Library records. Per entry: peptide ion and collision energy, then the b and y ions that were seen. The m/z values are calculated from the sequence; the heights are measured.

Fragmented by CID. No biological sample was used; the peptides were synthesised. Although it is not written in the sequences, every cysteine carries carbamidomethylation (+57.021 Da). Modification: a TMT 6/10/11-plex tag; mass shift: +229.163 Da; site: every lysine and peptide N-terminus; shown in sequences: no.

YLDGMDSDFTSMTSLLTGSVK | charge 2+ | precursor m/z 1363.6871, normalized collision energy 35
393.234  6.0 "b1"
475.344  6.0 "y2"
506.318  12.0 "b2"
562.376  7.0 "y3"
619.398  25.0 "y4"
621.345  100.0 "b3"
633.370  1.0 "y10²⁺"
678.366  10.0 "b4"
720.445  26.0 "y5"
809.406  15.0 "b5"
833.529  26.0 "y6"
924.433  85.0 "b6"
946.613  11.0 "y7"
1011.465  7.0 "b7"
1033.646  20.0 "y8"
1126.492  74.0 "b8"
1134.693  24.0 "y9"
1265.734  13.0 "y10"
1273.561  18.0 "b9"
1352.766  6.0 "y11"
1374.609  4.0 "b10"
1453.813  18.0 "y12"
1461.641  6.0 "b11"
1592.681  8.0 "b12"
1600.882  55.0 "y13"
1693.729  9.0 "b13"
1715.909  7.0 "y14"
1780.761  6.0 "b14"
1802.941  48.0 "y15"
1893.845  7.0 "b15"
1917.968  9.0 "y16"

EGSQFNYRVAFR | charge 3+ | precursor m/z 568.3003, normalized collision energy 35
175.119  10.2 "y1"
322.187  4.5 "y2"
324.701  1.1 "y5²⁺"
359.213  6.8 "b1"
393.224  14.8 "y3"
406.232  10.2 "y6²⁺"
416.234  3.4 "b2"
463.254  5.7 "y7²⁺"
492.293  25.0 "y4"
503.266  12.5 "b3"
536.788  10.2 "y8²⁺"
600.817  2.3 "y9²⁺"
606.304  18.2 "b8²⁺"
631.325  50.0 "b4"
644.333  2.3 "y10²⁺"
648.394  2.3 "y5"
655.838  11.4 "b9²⁺"
672.844  37.5 "y11²⁺"
691.357  46.6 "b10²⁺"
764.891  100.0 "b11²⁺"
778.393  11.4 "b5"
892.436  9.1 "b6"
1055.500  4.5 "b7"

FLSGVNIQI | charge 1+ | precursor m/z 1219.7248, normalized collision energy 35
377.239  6.0 "b1"
490.323  15.0 "b2"
577.355  15.0 "b3"
634.376  23.0 "b4"
730.409  1.0 "y7"
733.445  47.0 "b5"
843.493  4.0 "y8"
847.488  75.0 "b6"
960.572  100.0 "b7"
1088.630  79.0 "b8"

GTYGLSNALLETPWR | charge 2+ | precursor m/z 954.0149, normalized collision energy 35
287.192  4.8 "b1"
361.198  4.8 "y2"
388.239  14.3 "b2"
458.251  19.0 "y3"
551.303  19.0 "b3"
559.299  81.0 "y4"
608.324  42.8 "b4"
650.356  9.5 "y11²⁺"
688.341  19.0 "y5"
721.408  33.3 "b5"
760.399  4.8 "y13²⁺"
801.425  23.8 "y6"
808.440  19.0 "b6"
914.509  23.8 "y7"
922.483  100.0 "b7"
985.547  19.0 "y8"
993.520  52.4 "b8"
1099.589  19.0 "y9"
1106.604  61.9 "b9"
1186.621  52.4 "y10"
1219.688  42.8 "b10"
1299.706  14.3 "y11"
1348.731  85.7 "b11"
1356.727  38.1 "y12"
1449.779  28.6 "b12"
1519.790  23.8 "y13"
1546.831  9.5 "b13"
1620.838  9.5 "y14"
1732.911  14.3 "b14"

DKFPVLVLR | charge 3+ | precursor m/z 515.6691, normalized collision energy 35
175.119  17.0 "y1"
288.203  2.0 "y2"
345.197  19.0 "b1"
348.742  1.0 "y6²⁺"
351.731  21.0 "b2²⁺"
387.271  3.0 "y3"
425.265  42.0 "b3²⁺"
473.792  10.0 "b4²⁺"
500.355  13.0 "y4"
523.326  40.0 "b5²⁺"
579.868  87.0 "b6²⁺"
599.424  3.0 "y5"
600.905  31.0 "y8²⁺"
629.402  87.0 "b7²⁺"
685.944  25.0 "b8²⁺"
696.477  100.0 "y6"
702.455  1.0 "b2"
843.545  8.0 "y7"
849.523  3.0 "b3"
1045.645  1.0 "b5"
1158.729  1.0 "b6"

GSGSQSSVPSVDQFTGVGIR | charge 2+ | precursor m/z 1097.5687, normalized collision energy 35
345.224  2.0 "y3"
374.224  2.0 "b2"
431.245  2.0 "b3"
501.314  3.0 "y5"
518.277  4.0 "b4"
602.362  3.0 "y6"
646.336  11.0 "b5"
733.368  11.0 "b6"
749.430  4.0 "y7"
820.400  38.0 "b7"
877.489  75.0 "y8"
919.468  67.0 "b8"
992.516  11.0 "y9"
1016.521  2.0 "b9"
1103.553  2.0 "b10"
1178.616  4.0 "y11"
1202.621  6.0 "b11"
1275.669  100.0 "y12"
1317.648  49.0 "b12"
1374.738  10.0 "y13"
1445.707  4.0 "b13"
1461.770  9.0 "y14"
1548.802  11.0 "y15"
1592.775  3.0 "b14"
1676.860  2.0 "y16"
1693.823  2.0 "b15"
1750.844  1.0 "b16"
1763.892  2.0 "y17"
1820.914  2.0 "y18"
1849.913  3.0 "b17"
1906.934  1.0 "b18"
1907.946  2.0 "y19"